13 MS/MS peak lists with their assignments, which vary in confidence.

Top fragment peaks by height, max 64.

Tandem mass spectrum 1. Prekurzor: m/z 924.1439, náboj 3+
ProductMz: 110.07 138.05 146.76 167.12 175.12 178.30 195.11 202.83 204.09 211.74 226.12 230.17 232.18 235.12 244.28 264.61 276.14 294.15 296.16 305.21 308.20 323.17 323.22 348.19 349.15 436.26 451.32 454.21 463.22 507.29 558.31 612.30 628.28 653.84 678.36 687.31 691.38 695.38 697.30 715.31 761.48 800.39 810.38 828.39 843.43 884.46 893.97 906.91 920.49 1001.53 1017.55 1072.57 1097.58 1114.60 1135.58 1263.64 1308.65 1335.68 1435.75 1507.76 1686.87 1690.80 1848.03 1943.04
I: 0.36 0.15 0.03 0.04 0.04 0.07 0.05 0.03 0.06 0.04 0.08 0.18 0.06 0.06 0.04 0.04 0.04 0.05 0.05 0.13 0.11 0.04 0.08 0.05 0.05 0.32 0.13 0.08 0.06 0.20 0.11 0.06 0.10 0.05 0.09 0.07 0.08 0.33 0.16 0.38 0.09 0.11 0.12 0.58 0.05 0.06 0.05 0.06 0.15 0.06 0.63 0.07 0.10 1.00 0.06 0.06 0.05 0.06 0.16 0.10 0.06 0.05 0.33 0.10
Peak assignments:
* 1114.60 = y10
* 1017.55 = y9
* 828.39 = b5
* 715.31 = b4
* 110.07 = immonium H
* 695.38 = y6
* 436.26 = internal PPIQ
* 507.29 = internal PPIQA
* 697.30 = b4-H2O
* 1435.75 = y13
* 920.49 = y8
* 305.21 = intact tag
* 810.38 = b5-H2O
* 308.20 = internal LPP
* 628.28 = b3
* 1097.58 = y10-NH3
* 678.36 = y6-NH3
* 454.21 = b1
* 226.12 = internal PQ
* 687.31 = a4
* 235.12 = internal HP
* 1263.64 = b9
* 1135.58 = b8
* 195.11 = internal PP
* 296.16 = internal PPT
* 348.19 = y6++
* 323.17 = internal PPQ
* 175.12 = y1
* 167.12 = internal PP-CO
Putative IDs:
* [+304.2071]-C[+45.9877]SSSLPPIQAPSHPPPQPPTQPR picked at isotope +1 (fairly confident)
Protein's organism: Mus musculus

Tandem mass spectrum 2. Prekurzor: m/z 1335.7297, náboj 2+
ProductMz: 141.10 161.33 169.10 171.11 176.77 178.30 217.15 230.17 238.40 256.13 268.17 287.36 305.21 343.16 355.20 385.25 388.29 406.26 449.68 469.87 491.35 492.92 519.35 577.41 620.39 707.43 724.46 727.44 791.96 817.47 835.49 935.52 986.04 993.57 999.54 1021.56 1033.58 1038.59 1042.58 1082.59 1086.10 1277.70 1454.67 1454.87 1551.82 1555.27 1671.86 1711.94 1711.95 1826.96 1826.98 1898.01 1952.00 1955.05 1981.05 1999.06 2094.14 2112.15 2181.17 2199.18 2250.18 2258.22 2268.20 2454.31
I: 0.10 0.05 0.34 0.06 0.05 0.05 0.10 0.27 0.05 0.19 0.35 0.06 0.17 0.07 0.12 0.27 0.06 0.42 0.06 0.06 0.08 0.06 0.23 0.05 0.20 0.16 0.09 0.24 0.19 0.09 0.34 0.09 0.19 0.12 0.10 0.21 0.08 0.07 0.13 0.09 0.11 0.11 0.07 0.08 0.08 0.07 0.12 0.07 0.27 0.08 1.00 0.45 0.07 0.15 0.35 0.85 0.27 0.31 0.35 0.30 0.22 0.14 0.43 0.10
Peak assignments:
* 1826.98 = b10
* 1999.06 = b12
* 1898.01 = b11
* 2268.20 = b15-H2O
* 406.26 = b1
* 2181.17 = b14-H2O
* 268.17 = internal PAV
* 1981.05 = b12-H2O
* 835.49 = b5
* 169.10 = internal PA
* 2112.15 = b13
* 2199.18 = b14
* 385.25 = y4
* 2094.14 = b13-H2O
* 1711.95 = b9
* 519.35 = b2
* 1021.56 = b6
* 620.39 = b3
* 256.13 = internal SPA
* 305.21 = intact tag
* 707.43 = b4
* 355.20 = internal SPAV
* 993.57 = a6
* 141.10 = internal PA-CO
* 2454.31 = b17
* 217.15 = y2
* 817.47 = b5-H2O
* 491.35 = a2
* 343.16 = internal SSPA
* 171.11 = internal AV
Putative IDs:
* (+304.21)-TITSQWK(+304.21)EEDATLSSPAVV (confident)
Molecular formula: C106[13C]14H194N24[15N]4O39
Monoisotopic mass: 2669.4409 Da
Cleavages seen: 14 of 18
Protein's organism: Mus musculus

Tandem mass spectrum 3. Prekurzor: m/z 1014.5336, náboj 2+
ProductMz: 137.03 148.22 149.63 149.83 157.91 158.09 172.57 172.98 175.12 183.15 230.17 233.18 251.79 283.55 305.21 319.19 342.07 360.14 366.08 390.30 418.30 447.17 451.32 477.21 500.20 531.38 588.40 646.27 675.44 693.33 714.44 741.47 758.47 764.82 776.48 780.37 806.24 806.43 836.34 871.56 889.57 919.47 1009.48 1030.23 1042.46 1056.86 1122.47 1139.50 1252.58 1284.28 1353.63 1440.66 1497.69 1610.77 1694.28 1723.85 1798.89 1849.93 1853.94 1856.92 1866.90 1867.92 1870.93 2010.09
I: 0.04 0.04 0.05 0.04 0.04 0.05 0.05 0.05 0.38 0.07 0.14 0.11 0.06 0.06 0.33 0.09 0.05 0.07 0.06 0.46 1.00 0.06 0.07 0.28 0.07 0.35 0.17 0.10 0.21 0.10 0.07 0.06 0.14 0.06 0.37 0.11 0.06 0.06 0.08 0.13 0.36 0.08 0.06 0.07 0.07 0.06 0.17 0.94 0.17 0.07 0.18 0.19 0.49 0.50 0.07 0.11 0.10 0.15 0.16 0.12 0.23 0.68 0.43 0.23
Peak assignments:
* 418.30 = b1
* 1139.50 = y9
* 1610.77 = y14
* 1497.69 = y13
* 390.30 = a1
* 175.12 = y1
* 776.48 = b5
* 889.57 = b6
* 531.38 = b2
* 305.21 = intact tag
* 477.21 = y3-NH3
* 675.44 = b4
* 1440.66 = y12
* 1353.63 = y11
* 1252.58 = y10
* 1122.47 = y9-NH3
* 588.40 = b3
* 1853.94 = b14
* 758.47 = b5-H2O
* 871.56 = b6-H2O
* 780.37 = y6
* 693.33 = y5
* 646.27 = internal PLC[+45.9877]SAQ
* 360.14 = internal PLC[+45.9877]
* 447.17 = internal PLC[+45.9877]S
* 158.09 = y1-NH3
Putative IDs:
* [+304.2071]-LLGSTIPLC[+45.9877]SAQW[+3.9949]ER (tentative)

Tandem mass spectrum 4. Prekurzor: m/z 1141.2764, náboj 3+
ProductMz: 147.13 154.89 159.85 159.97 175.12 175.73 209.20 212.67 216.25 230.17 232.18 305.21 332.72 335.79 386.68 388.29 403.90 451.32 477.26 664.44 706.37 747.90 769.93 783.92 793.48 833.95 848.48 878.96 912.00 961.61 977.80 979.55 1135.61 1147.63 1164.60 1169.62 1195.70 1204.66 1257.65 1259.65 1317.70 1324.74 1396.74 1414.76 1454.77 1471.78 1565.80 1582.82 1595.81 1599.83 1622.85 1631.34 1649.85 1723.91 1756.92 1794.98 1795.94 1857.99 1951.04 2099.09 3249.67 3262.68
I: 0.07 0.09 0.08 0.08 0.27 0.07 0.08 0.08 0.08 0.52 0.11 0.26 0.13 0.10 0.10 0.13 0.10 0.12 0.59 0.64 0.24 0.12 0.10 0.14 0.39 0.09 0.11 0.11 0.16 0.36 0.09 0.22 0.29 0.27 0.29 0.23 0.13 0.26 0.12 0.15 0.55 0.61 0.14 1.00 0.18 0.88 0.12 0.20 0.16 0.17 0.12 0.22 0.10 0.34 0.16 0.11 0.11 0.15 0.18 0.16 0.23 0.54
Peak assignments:
* 1414.76 = y11
* 1471.78 = y12
* 664.44 = y3
* 1324.74 = b8
* 477.26 = b2
* 1317.70 = y10
* 793.48 = y4
* 1723.91 = b13
* 1135.61 = prec-NH3+++
* 1147.63 = y8
* 175.12 = y1
* 305.21 = intact tag
* 1204.66 = y9
* 706.37 = b5
* 979.55 = y6
* 1582.82 = y13-NH3
* 1454.77 = y12-NH3
* 1951.04 = b15
* 1599.83 = y13
* 912.00 = b14++
* 1396.74 = y11-H2O
* 332.72 = y3++
* 1195.70 = b7
* 747.90 = b10++
* 1649.85 = b12-NH3
* 833.95 = b12++
Putative IDs:
* (+304.21)-GDTGAK(+304.21)GEP(+15.99)GATGVQGPP(+15.99)GPAGEEGK(+304.21)R (leaning)

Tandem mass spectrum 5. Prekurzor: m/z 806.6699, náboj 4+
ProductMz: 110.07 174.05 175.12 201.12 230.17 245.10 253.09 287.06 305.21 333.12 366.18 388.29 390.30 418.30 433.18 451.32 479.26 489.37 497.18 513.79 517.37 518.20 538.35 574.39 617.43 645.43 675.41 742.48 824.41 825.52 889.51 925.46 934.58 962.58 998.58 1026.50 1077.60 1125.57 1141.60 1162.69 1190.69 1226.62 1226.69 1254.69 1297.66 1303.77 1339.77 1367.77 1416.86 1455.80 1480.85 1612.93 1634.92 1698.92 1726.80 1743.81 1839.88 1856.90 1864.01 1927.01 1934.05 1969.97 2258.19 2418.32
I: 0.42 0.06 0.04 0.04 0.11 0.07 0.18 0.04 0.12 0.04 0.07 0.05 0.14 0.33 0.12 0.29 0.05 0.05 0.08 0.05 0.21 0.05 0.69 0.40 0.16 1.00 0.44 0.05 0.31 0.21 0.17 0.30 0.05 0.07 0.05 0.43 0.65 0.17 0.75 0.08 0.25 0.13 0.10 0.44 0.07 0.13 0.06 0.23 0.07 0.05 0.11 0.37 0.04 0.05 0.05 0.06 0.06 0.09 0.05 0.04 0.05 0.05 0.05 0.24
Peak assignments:
* 645.43 = b4
* 1141.60 = b8
* 538.35 = y2
* 1077.60 = b8-CH4SO
* 1254.69 = b9
* 675.41 = y3
* 1026.50 = y6
* 110.07 = immonium H
* 574.39 = b3
* 418.30 = b1
* 824.41 = y4
* 925.46 = y5
* 451.32 = y1
* 1190.69 = b9-CH4SO
* 1367.77 = b10
* 825.52 = b6-CH4SO
* 517.37 = b2
* 253.09 = internal HD
* 1125.57 = y7
* 889.51 = b6
* 617.43 = a4
* 390.30 = a1
* 1226.62 = y8
* 1303.77 = b10-CH4SO
* 305.21 = intact tag
* 1480.85 = b11
* 1226.69 = a9
* 1856.90 = y13
* 497.18 = internal PM[+15.9949]HD
* 1297.66 = y9
* 1416.86 = b11-CH4SO
* 962.58 = b7-CH4SO
* 245.10 = internal PM[+15.9949]
* 366.18 = internal HDL
* 1743.81 = y12
* 1839.88 = y13-NH3
* 1339.77 = a10
* 489.37 = a2
* 513.79 = b7++
* 479.26 = internal HDLL
* 1969.97 = y14
* 742.48 = b5
* 518.20 = internal W[+31.9898]NNA
* 1698.92 = b12
* 1934.05 = b15-CH4SO
* 1726.80 = y12-NH3
* 1634.92 = b12-CH4SO
* 201.12 = internal TV
* 1927.01 = b14
* 333.12 = internal W[+31.9898]N
* 287.06 = internal C[+45.9877]H
Putative IDs:
* [+304.2071]-IVGAPM[+15.9949]HDLLLW[+31.9898]NNATVTTC[+45.9877]HSK[+304.2071] (doubtful)

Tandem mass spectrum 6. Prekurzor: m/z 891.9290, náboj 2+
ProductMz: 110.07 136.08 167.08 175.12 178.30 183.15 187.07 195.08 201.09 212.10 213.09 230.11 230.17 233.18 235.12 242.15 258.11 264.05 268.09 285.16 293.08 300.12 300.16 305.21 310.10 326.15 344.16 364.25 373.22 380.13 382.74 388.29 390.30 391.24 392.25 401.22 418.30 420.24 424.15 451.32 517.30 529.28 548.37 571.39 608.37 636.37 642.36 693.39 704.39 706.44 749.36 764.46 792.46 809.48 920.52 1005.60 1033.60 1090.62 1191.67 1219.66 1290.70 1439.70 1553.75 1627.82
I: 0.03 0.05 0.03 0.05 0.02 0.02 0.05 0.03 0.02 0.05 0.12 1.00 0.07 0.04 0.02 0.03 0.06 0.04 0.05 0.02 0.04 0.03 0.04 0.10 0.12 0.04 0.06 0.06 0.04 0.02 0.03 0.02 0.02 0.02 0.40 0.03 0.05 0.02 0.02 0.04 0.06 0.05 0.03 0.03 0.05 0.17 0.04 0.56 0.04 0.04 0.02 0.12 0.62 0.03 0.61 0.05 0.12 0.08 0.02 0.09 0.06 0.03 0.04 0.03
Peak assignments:
* 230.11 = y2
* 792.46 = b5
* 920.52 = b6
* 693.39 = b4
* 392.25 = b1
* 636.37 = b3
* 1033.60 = b7
* 213.09 = y2-NH3
* 764.46 = a5
* 305.21 = intact tag
* 1219.66 = b9
* 1090.62 = b8
* 1290.70 = b10
* 364.25 = a1
* 344.16 = y3
* 258.11 = internal GEA
* 608.37 = a3
* 529.28 = internal PFGVQ
* 187.07 = internal GE
* 212.10 = y2-H2O
* 1005.60 = a7
* 1553.75 = b12
* 326.15 = y3-H2O
* 642.36 = internal PFGVQI
* 300.16 = internal IGE
* 264.05 = internal C[+45.9877]N
* 401.22 = internal PFGV
* 1439.70 = b11
* 242.15 = internal QI
* 1191.67 = a9
* 285.16 = internal GVQ
* 201.09 = internal EA
Putative IDs:
* [+304.2071]-SPFGVQIGEAC[+45.9877]NPN (fairly confident)
Protein's organism: Mus musculus

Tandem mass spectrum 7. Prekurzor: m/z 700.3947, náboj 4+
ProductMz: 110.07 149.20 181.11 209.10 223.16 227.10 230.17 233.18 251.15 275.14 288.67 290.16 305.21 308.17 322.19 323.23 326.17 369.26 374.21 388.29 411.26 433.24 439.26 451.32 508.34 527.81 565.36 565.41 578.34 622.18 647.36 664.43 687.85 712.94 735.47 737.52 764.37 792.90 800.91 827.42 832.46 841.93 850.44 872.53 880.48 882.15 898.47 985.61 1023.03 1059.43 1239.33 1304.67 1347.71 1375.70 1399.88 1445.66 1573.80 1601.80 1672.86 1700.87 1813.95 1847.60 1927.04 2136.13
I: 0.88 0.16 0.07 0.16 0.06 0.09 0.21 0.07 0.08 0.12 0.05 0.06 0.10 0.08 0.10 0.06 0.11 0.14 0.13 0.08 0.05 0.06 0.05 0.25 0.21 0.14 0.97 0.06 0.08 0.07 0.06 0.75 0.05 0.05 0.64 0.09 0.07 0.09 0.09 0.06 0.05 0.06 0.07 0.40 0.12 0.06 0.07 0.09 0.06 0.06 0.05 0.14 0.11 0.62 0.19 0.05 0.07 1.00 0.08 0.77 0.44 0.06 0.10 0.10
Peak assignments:
* 1601.80 = b8
* 565.36 = y3
* 110.07 = immonium H
* 1700.87 = b9
* 664.43 = y4
* 735.47 = y5
* 1375.70 = b6
* 1813.95 = b10
* 872.53 = y6
* 451.32 = y1
* 508.34 = y2
* 209.10 = internal HA
* 527.81 = b3++
* 369.26 = b1++
* 1304.67 = b5
* 326.17 = internal PEV
* 1347.71 = a6
* 1927.04 = b11
* 305.21 = intact tag
* 322.19 = internal LHA
* 227.10 = internal PE
* 737.52 = b1
* 985.61 = y7
* 578.34 = b4++
* 308.17 = internal HAV
* 251.15 = internal LH
* 181.11 = internal HA-CO
* 898.47 = b10-H2O++
* 1573.80 = a8
* 223.16 = internal LH-CO
* 841.93 = b9-H2O++
* 439.26 = internal PEVI
Putative IDs:
* [+304.2071]-K[+304.2071]W[+15.9949]DTC[+45.9877]APEVILHAVGGK[+304.2071] (tentative)

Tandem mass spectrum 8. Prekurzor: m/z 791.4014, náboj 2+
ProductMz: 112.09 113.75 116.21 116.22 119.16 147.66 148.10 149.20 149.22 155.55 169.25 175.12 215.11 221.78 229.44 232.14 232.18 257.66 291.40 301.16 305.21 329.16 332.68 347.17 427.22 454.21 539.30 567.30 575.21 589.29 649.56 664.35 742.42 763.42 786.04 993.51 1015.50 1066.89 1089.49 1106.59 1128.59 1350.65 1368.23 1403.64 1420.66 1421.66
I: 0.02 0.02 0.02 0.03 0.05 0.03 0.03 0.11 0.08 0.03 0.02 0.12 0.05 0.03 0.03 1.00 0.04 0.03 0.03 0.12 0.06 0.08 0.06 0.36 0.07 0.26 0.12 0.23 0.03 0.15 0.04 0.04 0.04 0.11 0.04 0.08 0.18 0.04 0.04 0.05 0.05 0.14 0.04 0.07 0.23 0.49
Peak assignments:
* 232.14 = y2
* 347.17 = y3
* 454.21 = b1
* 567.30 = b2
* 1015.50 = y9
* 589.29 = y5
* 1350.65 = b9
* 539.30 = a2
* 175.12 = y1
* 763.42 = b4
* 993.51 = b6
* 329.16 = y3-H2O
* 427.22 = internal PVTE
* 305.21 = intact tag
* 215.11 = y2-NH3
* 1128.59 = y10
* 1106.59 = b7
* 664.35 = b3
* 112.09 = immonium R-NH3
Putative IDs:
* [+304.2071]-C[+45.9877]LPVTELEN[+0.9840]GR (fairly confident)
Protein's organism: Mus musculus

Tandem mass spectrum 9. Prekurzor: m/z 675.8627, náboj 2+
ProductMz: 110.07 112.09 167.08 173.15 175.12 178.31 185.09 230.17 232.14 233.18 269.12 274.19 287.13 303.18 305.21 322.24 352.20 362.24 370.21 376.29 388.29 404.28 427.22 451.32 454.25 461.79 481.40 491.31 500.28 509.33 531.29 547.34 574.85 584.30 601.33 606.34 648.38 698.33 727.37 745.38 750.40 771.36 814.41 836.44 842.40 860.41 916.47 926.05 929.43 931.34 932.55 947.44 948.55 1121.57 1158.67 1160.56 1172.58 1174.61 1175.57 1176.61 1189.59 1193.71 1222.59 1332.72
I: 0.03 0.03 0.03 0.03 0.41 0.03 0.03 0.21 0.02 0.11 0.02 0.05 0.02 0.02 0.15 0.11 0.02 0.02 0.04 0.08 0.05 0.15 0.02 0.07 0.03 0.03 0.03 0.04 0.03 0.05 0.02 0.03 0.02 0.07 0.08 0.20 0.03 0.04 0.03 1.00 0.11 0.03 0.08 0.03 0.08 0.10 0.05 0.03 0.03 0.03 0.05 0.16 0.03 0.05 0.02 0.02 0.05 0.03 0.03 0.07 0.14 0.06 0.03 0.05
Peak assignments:
* 745.38 = y7
* 175.12 = y1
* 606.34 = b3
* 947.44 = y9
* 404.28 = b1
* 305.21 = intact tag
* 750.40 = b5
* 860.41 = y8
* 842.40 = y8-H2O
* 376.29 = a1
* 601.33 = y5
* 1176.61 = b9
* 584.30 = y5-NH3
* 916.47 = b7-H2O
* 491.31 = b2
* 929.43 = y9-H2O
* 727.37 = y7-H2O
* 185.09 = internal SP
* 112.09 = immonium R-NH3
* 167.08 = internal SP-H2O
* 287.13 = y2-NH3
* 427.22 = internal PSLE
Putative IDs:
* (+304.21)-VSN(+0.98)GSPSLER (confident)
Molecular formula: C50[13C]7H96N14[15N]2O21
Monoisotopic mass: 1349.7111 Da
Cleavages seen: 5 of 9
Protein's organism: Mus musculus

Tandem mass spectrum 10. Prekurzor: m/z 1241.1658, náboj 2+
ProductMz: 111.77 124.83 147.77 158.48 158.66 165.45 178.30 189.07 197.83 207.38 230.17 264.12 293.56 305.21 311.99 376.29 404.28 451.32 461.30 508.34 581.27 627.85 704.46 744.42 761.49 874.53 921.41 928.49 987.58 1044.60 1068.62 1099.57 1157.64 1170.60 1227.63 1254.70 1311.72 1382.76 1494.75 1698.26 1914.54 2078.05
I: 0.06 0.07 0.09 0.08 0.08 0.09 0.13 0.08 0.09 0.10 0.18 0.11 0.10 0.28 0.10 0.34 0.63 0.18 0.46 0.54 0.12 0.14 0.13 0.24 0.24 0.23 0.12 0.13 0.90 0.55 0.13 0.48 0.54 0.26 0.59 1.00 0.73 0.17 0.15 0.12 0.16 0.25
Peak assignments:
* 1254.70 = y10
* 987.58 = y7
* 1311.72 = y11
* 404.28 = b1
* 1227.63 = b11
* 1044.60 = y8
* 508.34 = y2
* 1157.64 = y9
* 1099.57 = b9
* 461.30 = b2
* 376.29 = a1
* 305.21 = intact tag
* 1170.60 = b10
* 2078.05 = y20
* 761.49 = y5
* 744.42 = b5
* 874.53 = y6
* 451.32 = y1
* 1382.76 = y12
* 1494.75 = b14
* 627.85 = y10++
* 704.46 = y4
Putative IDs:
* (+304.21)-VGP(+15.99)P(+15.99)GPSGNAGPP(+15.99)GP(+15.99)P(+15.99)GPVGK(+304.21) (leaning)

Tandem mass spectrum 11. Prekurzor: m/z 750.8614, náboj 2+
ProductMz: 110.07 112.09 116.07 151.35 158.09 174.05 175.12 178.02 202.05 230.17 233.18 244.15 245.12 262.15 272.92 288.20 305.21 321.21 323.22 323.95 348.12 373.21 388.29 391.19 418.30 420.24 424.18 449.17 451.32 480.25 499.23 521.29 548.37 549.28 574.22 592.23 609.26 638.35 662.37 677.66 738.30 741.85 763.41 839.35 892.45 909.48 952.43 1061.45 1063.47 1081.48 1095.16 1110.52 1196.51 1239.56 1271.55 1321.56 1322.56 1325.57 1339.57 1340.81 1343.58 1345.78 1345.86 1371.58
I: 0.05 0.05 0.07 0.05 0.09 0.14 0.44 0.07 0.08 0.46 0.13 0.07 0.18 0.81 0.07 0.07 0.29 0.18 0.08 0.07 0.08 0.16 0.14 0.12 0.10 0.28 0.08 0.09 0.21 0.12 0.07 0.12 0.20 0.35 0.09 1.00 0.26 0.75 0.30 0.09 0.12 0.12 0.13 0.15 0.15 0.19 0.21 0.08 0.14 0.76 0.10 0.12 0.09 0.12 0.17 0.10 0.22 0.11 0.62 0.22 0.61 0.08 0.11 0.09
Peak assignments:
* 592.23 = y4-NH3
* 262.15 = y2
* 1081.48 = y8
* 175.12 = y1
* 549.28 = b2
* 662.37 = b3
* 305.21 = intact tag
* 420.24 = b1
* 609.26 = y4
* 952.43 = y7
* 245.12 = y2-NH3
* 892.45 = b5
* 839.35 = y6
* 1063.47 = y8-H2O
* 763.41 = b4
* 1239.56 = b7
* 741.85 = prec-H2O++
* 391.19 = y3
* 1110.52 = b6
* 521.29 = a2
* 738.30 = y5
* 158.09 = y1-NH3
* 449.17 = internal TEW(+31.99)
* 348.12 = internal EW(+31.99)
* 112.09 = immonium R-NH3
Putative IDs:
* (+304.21)-DEITEW(+31.99)ESR (fairly confident)
Molecular formula: C57[13C]7H98N14[15N]2O25
Monoisotopic mass: 1499.7065 Da
Cleavages seen: 8 of 8
Protein's organism: Mus musculus

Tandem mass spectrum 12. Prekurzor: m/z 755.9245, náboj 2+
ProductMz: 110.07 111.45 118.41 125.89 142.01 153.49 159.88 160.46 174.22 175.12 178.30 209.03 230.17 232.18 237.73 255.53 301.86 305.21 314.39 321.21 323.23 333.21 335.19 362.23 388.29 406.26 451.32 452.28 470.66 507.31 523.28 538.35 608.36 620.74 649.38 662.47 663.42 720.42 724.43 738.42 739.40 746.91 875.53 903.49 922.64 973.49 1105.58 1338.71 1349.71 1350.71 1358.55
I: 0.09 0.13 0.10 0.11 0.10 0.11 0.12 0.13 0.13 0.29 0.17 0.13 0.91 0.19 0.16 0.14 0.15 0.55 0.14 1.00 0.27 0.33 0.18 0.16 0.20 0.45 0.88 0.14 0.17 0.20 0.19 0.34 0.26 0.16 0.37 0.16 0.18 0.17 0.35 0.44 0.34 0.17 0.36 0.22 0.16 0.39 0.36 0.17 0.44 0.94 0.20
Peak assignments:
* 451.32 = y1
* 305.21 = intact tag
* 406.26 = b1
* 973.49 = b5
* 1105.58 = y6
* 739.40 = y3-NH3
* 538.35 = y2
* 608.36 = b3
* 903.49 = y4
* 507.31 = b2
* 746.91 = prec-H2O++
Putative IDs:
* (+304.21)-TTTFW(+31.99)SK(+304.21) (leaning)

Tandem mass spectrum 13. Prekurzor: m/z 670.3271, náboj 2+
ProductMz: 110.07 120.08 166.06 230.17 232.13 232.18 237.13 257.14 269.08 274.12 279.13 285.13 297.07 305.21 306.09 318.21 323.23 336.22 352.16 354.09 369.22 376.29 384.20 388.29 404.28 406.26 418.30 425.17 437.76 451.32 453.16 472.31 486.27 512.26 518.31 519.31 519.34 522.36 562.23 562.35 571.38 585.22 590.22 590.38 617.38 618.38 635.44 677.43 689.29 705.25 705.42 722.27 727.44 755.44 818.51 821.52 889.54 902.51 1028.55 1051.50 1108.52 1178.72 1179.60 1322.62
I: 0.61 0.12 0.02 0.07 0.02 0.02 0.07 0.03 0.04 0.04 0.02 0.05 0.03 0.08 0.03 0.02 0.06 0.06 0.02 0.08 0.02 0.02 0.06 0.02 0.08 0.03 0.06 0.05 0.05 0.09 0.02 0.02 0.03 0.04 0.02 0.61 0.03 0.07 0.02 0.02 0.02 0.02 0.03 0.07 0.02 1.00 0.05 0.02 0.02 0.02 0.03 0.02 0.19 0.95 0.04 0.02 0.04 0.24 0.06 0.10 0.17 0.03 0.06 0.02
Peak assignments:
* 618.38 = b3
* 755.44 = b4
* 110.07 = immonium H
* 519.31 = b2
* 902.51 = b5
* 727.44 = a4
* 1108.52 = b7
* 120.08 = immonium F
* 1051.50 = b6
* 404.28 = b1
* 354.09 = internal FC[+45.9877]G
* 305.21 = intact tag
* 237.13 = internal VH
* 590.38 = a3
* 384.20 = internal VHF
* 285.13 = internal HF
* 269.08 = internal FC[+45.9877]-CO
* 257.14 = internal HF-CO
* 297.07 = internal FC[+45.9877]
* 306.09 = internal C[+45.9877]GV
* 722.27 = y6
* 453.16 = internal FC[+45.9877]GV
* 232.13 = y2
* 376.29 = a1
* 352.16 = internal DVH
* 585.22 = y5
* 369.22 = b4-H2O++
* 705.25 = y6-NH3
Putative IDs:
* [+304.2071]-VDVHFC[+45.9877]GVN (fairly confident)
Protein's organism: Mus musculus

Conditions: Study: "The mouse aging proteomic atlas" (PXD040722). The sample was obtained from Mus musculus. Proteolysis was carried out with trypsin. Which instrument? Orbitrap Fusion Lumos.